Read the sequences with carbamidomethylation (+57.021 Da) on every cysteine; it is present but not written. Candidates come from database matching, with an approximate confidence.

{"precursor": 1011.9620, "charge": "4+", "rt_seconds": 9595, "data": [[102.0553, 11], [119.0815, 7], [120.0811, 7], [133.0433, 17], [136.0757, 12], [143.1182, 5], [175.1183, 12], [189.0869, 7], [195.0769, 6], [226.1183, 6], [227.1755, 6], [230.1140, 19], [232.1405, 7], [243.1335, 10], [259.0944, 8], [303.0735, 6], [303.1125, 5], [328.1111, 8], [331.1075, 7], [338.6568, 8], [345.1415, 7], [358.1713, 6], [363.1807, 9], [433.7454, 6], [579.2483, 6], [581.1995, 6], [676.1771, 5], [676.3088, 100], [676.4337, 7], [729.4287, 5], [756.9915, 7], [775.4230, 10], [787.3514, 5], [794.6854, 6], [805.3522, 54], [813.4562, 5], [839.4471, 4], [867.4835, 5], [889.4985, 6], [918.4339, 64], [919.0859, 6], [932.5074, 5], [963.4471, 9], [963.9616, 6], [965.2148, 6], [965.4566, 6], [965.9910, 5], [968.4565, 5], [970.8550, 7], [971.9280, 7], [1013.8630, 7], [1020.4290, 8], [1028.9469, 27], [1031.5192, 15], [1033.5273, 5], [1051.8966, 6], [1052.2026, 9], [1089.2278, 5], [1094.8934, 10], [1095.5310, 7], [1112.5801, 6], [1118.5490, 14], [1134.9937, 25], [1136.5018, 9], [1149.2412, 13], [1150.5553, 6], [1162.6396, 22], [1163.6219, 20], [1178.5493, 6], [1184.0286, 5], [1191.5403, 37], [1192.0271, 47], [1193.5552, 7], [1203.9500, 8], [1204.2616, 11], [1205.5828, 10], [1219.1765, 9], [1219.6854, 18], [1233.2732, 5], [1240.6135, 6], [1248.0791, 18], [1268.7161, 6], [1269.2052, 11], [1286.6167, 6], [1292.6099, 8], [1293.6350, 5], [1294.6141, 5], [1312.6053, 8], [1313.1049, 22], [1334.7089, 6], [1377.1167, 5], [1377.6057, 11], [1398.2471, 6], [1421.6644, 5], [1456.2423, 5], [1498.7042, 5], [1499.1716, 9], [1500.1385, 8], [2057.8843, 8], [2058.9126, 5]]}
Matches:
* TQQFFDEAELHHQQMADPDLLEESSSLLEPSEMGR (prob. 0.99)
PTMs: none
Elemental formula: C172H262N46O63S2
Theoretical neutral mass: 4043.8153 Da
Error: +0.9 ppm
Backbone bonds with an ion: 18 of 34
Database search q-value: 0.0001
Observed mass: 4043.819 Da
Annotation: 102.0553 = immonium E | 120.0811 = immonium F | 175.1183 = y1 | 227.1755 = LL internal | 230.1140 = b2 | 232.1405 = y2 | 243.1335 = EL internal | 259.0944 = EE internal | 328.1111 = DPD internal | 338.6568 = y6++ | 358.1713 = b3 | 363.1807 = y3 | 579.2483 = y5 | 676.3088 = y6 | 756.9915 = b19+++ | 787.3514 = y7-H2O | 794.6854 = b20+++ | 805.3522 = y7 | 918.4339 = y8 | 1020.4290 = b17-NH3++ | 1028.9469 = b17++ | 1031.5192 = y9 | 1118.5490 = y10 | 1134.9937 = b19++ | 1191.5403 = b20++ | 1205.5828 = y11 | 1248.0791 = b21++ | 1292.6099 = y12 | 1312.6053 = b22++ | 1313.1049 = b22++ iso1 | 1377.1167 = b23++ | 1421.6644 = y13

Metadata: Biological source: Homo sapiens. Proteolysis: trypsin. Instrument = Q Exactive HF; fragmentation = HCD.